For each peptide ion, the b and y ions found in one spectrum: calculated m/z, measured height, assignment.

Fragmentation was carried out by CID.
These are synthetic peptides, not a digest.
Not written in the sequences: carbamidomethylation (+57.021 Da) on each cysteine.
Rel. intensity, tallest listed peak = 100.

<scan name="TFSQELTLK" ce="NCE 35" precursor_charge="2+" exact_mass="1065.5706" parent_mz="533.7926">
<mzs>818.462 249.123 361.245 731.430 603.371 474.329 483.269 706.341 336.155 409.735 920.472 593.257 260.197 464.214 807.388 965.530 366.219</mzs>
<intensities>100.0 21.8 6.5 6.4 4.9 4.3 3.4 2.9 1.9 1.9 1.7 1.6 1.4 1.1 1.0 0.7 0.1</intensities>
<assignment>"y7" "b2" "y3" "y6" "y5" "y4" "y8^2" "b6" "b3" "y7^2" "b8" "b5" "y2" "b4" "b7" "y8" "y6^2"</assignment>
</scan>

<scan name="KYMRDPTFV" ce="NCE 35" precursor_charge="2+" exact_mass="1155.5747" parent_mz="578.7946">
<mzs>694.334 520.255 463.255 1028.487 865.424 265.155 446.721 892.435 734.383 292.166 1039.503 514.747 791.387 366.202 347.671 433.215 423.206 396.197 290.157 578.282</mzs>
<intensities>100.0 98.9 64.5 54.8 31.0 21.5 19.2 7.4 7.0 3.9 3.9 2.2 2.1 2.0 2.0 1.9 1.2 0.8 0.1 0.1</intensities>
<assignment>"b5" "b8^2" "y4" "y8" "y7" "y2" "b7^2" "b7" "y6" "b2" "b8" "y8^2" "b6" "y3" "b5^2" "y7^2" "b3" "b6^2" "b4^2" "y5"</assignment>
</scan>

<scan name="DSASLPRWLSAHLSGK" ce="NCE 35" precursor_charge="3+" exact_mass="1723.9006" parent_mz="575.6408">
<mzs>726.410 761.928 626.352 557.288 682.893 727.373 699.378 717.878 541.309 513.772 789.905 661.336 761.394 474.219 203.066 499.775 457.230 612.346 350.193 404.250 812.462 274.103 271.158 361.135 592.807 913.453 291.166 306.677 1026.537 364.190 204.134 998.542 1184.606 577.825 1113.569 571.272 1321.665 1251.696</mzs>
<intensities>100.0 93.0 89.6 43.4 31.2 21.9 14.5 10.9 9.5 9.4 5.6 4.7 4.6 4.6 4.5 4.5 4.0 3.8 3.5 3.4 2.5 2.1 2.1 2.0 1.8 1.8 1.4 1.2 1.1 1.0 0.8 0.2 0.2 0.2 0.2 0.2 0.1 0.1</intensities>
<assignment>"y13^2" "y14^2" "y11^2" "b10^2" "y12^2" "b7" "y7" "b13^2" "y5" "b9^2" "b15^2" "b12^2" "b14^2" "b5" "b2" "y9^2" "b8^2" "y6" "y7^2" "y4" "y8" "b3" "y5^2" "b4" "b11^2" "b8" "y3" "y6^2" "b9" "b7^2" "y2" "y9" "b11" "y10^2" "b10" "b6" "b12" "y11"</assignment>
</scan>

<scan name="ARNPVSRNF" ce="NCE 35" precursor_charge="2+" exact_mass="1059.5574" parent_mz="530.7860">
<mzs>719.383 448.246 833.426 391.225 342.188 538.310 228.146 523.262 495.267 625.342 622.331 417.217 436.230 280.129 166.086 360.195 781.443 262.135 895.486 313.174 220.124</mzs>
<intensities>100.0 69.5 65.4 61.0 45.0 32.4 32.0 24.6 13.8 11.4 10.1 8.1 5.9 5.9 5.7 4.8 3.7 2.7 2.7 2.0 0.4</intensities>
<assignment>"y6" "b8^2" "y7" "b7^2" "b3" "b5" "b2" "y4" "y8^2" "b6" "y5" "y7^2" "y3" "y2" "y1" "y6^2" "b7" "y4^2" "b8" "b6^2" "b4^2"</assignment>
</scan>

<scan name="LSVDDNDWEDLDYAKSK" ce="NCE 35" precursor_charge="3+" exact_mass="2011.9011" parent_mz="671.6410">
<mzs>906.900 857.366 950.416 799.852 201.123 596.340 627.804 415.219 824.451 711.367 939.478 412.729 933.905 530.246 298.674 759.316 470.243 1254.600 644.289 433.277 1189.464 534.764 1068.521 234.145 300.192 362.240 1417.575 890.389 945.395 356.187 1074.438 1651.676 1369.627 1580.639 217.142 1302.548 1598.697 1483.670 1713.724</mzs>
<intensities>100.0 47.4 39.0 9.8 3.5 2.8 2.5 2.0 1.9 1.9 1.6 1.6 1.3 1.3 1.2 1.0 1.0 0.9 0.9 0.8 0.8 0.7 0.6 0.5 0.5 0.5 0.5 0.4 0.3 0.2 0.1 0.1 0.1 0.1 0.1 0.1 0.1 0.1 0.1</intensities>
<assignment>"y15^2" "y14^2" "y16^2" "y13^2" "b2" "y5" "y10^2" "b4" "y7" "y6" "y8" "y7^2" "b16^2" "b5" "y5^2" "b7" "y8^2" "y10" "b6" "y4" "b10" "y9^2" "y9" "y2" "b3" "y3" "b12" "b15^2" "b8" "y6^2" "b9" "b14" "y11" "b13" "y4^2" "b11" "y13" "y12" "y14"</assignment>
</scan>

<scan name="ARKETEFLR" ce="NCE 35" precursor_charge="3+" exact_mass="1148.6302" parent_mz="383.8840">
<mzs>435.271 288.203 564.314 356.240 485.283 293.669 358.190 175.119 243.145 461.753 228.146 665.362 488.267 431.725 333.184 539.804 715.373 586.331 397.706 794.404 114.576 144.605 862.442 922.499 975.526</mzs>
<intensities>100.0 30.8 29.3 25.0 24.3 20.8 18.0 17.5 11.2 10.2 9.0 8.4 6.8 4.5 3.6 2.5 2.5 2.4 1.3 0.9 0.6 0.3 0.2 0.1 0.1</intensities>
<assignment>"y3" "y2" "y4" "b3" "b4" "b5^2" "b6^2" "y1" "b4^2" "y7^2" "b2" "y5" "b8^2" "b7^2" "y5^2" "y8^2" "b6" "b5" "y6^2" "y6" "b2^2" "y2^2" "b7" "y7" "b8"</assignment>
</scan>

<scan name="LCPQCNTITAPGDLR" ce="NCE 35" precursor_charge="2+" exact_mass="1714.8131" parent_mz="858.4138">
<mzs>721.856 557.304 1159.523 729.389 1442.706 628.341 288.203 987.439 1217.594 842.473 1088.486 1428.625 943.521 1057.564 801.872 659.264 274.122 773.307 874.355 1541.709 1256.576 499.233 403.230 460.251 1313.598 1345.653 609.301 673.330 371.175 472.264 529.285 365.198</mzs>
<intensities>100.0 24.6 13.0 11.5 9.6 8.3 5.4 4.2 3.1 3.1 2.6 2.5 2.1 2.1 2.0 1.0 1.0 0.9 0.7 0.6 0.6 0.4 0.3 0.3 0.2 0.2 0.2 0.2 0.1 0.1 0.1 0.1</intensities>
<assignment>"y13^2" "y5" "b10" "y7" "y13" "y6" "y2" "b8" "y11" "y8" "b9" "b13" "y9" "y10" "y14^2" "b5" "b2" "b6" "b7" "b14" "b11" "b4" "y3" "y4" "b12" "y12" "y11^2" "y12^2" "b3" "y9^2" "y10^2" "y7^2"</assignment>
</scan>

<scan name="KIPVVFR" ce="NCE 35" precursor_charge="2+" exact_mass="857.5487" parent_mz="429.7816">
<mzs>617.377 242.186 309.192 730.461 421.256 365.734 520.324 322.187 175.119 339.239 537.376 684.444 438.307</mzs>
<intensities>100.0 16.1 13.9 13.2 9.2 8.9 1.3 0.4 0.2 0.2 0.2 0.1 0.1</intensities>
<assignment>"y5" "b2" "y5^2" "y6" "y3" "y6^2" "y4" "y2" "y1" "b3" "b5" "b6" "b4"</assignment>
</scan>

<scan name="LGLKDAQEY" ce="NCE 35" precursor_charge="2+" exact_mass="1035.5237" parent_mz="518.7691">
<mzs>855.457 726.414 510.219 428.232 182.081 311.124 753.341 598.356 866.425 923.447 363.711 412.292 625.246 527.319 439.182 284.197 171.113 433.716 462.227 377.174 206.650</mzs>
<intensities>100.0 76.4 61.9 61.7 30.5 12.4 11.7 10.8 8.3 7.5 6.1 6.0 5.3 4.6 4.4 3.2 2.9 2.6 0.8 0.2 0.1</intensities>
<assignment>"b8" "b7" "y4" "b8^2" "y1" "y2" "y6" "b6" "y7" "y8" "b7^2" "b4" "y5" "b5" "y3" "b3" "b2" "y7^2" "y8^2" "y6^2" "b4^2"</assignment>
</scan>

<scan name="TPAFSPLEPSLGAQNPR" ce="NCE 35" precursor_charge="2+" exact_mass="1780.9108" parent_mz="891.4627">
<mzs>939.501 1278.680 843.425 1365.712 940.477 1068.543 504.245 642.332 639.844 417.213 683.360 1512.781 1510.754 840.939 1181.627 714.382 386.215 1396.711 514.273 755.416 1140.594 756.894 272.172 842.448 585.310 1268.652 470.254 1027.510 1583.818 270.145 792.412 1197.615 1607.806 601.298 534.775</mzs>
<intensities>100.0 72.9 32.1 28.4 26.6 13.6 13.4 10.7 8.2 4.7 4.3 4.3 3.8 3.6 3.6 3.4 3.0 3.0 3.0 2.8 2.8 2.6 2.2 1.9 1.9 1.8 1.5 1.3 1.1 1.1 1.0 0.7 0.5 0.2 0.2</intensities>
<assignment>"y9" "y12" "b8" "y13" "b9" "y10" "b5" "y6" "y12^2" "b4" "y13^2" "y14" "b15" "y16^2" "y11" "b7" "y3" "b14" "y4" "y7" "b11" "y14^2" "y2" "y8" "y5" "b13" "y9^2" "b10" "y15" "b3" "y15^2" "b12" "b16" "b6" "y10^2"</assignment>
</scan>

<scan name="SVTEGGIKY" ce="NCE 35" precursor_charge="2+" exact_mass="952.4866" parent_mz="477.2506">
<mzs>772.420 767.393 182.081 644.325 187.108 384.200 310.176 537.303 666.346 288.155 417.198 423.260 433.735 531.241 333.676 269.155 866.462 480.282</mzs>
<intensities>100.0 82.6 79.0 30.1 28.4 16.5 16.1 14.8 9.0 4.4 4.2 1.7 1.5 1.2 0.5 0.2 0.1 0.1</intensities>
<assignment>"b8" "y7" "y1" "b7" "b2" "y7^2" "y2" "y5" "y6" "b3" "b4" "y3" "y8^2" "b6" "y6^2" "y5^2" "y8" "y4"</assignment>
</scan>

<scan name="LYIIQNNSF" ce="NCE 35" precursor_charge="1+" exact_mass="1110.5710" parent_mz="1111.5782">
<mzs>946.499 722.347 609.263 859.467 631.381 835.431 745.424 390.239 503.323 481.204 998.494 367.161</mzs>
<intensities>100.0 78.3 77.9 63.7 45.4 39.9 37.0 26.3 19.8 8.7 2.7 1.5</intensities>
<assignment>"b8" "y6" "y5" "b7" "b5" "y7" "b6" "b3" "b4" "y4" "y8" "y3"</assignment>
</scan>

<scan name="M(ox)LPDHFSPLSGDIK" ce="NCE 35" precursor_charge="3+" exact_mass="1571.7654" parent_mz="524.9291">
<mzs>656.830 657.295 729.414 365.211 261.127 260.142 260.197 422.687 519.277 844.366 713.372 471.213 408.727 816.446 571.271 632.361 432.245 379.171 482.261 713.837 375.224 610.265 608.304 757.334 1054.503 305.636 599.782 473.206 963.515 358.180 188.116 1100.573 941.419 1313.583 1312.653 1198.556</mzs>
<intensities>100.0 64.6 22.4 20.8 17.0 15.4 15.4 14.7 13.7 12.0 7.8 5.4 5.3 5.0 4.6 3.9 3.7 3.4 3.2 2.9 2.7 2.6 1.8 1.7 1.4 1.4 1.4 1.2 1.1 0.7 0.5 0.1 0.1 0.1 0.1 0.1</intensities>
<assignment>"y12^2" "b12^2" "y7" "y7^2" "b2" "y5^2" "y2" "b7^2" "y5" "b7" "y13^2" "b8^2" "y8^2" "y8" "b10^2" "y6" "y4" "b6^2" "y9^2" "b13^2" "y3" "b5" "y11^2" "b6" "b9" "b5^2" "b11^2" "b4" "y9" "b3" "y3^2" "y10" "b8" "b12" "y12" "b11"</assignment>
</scan>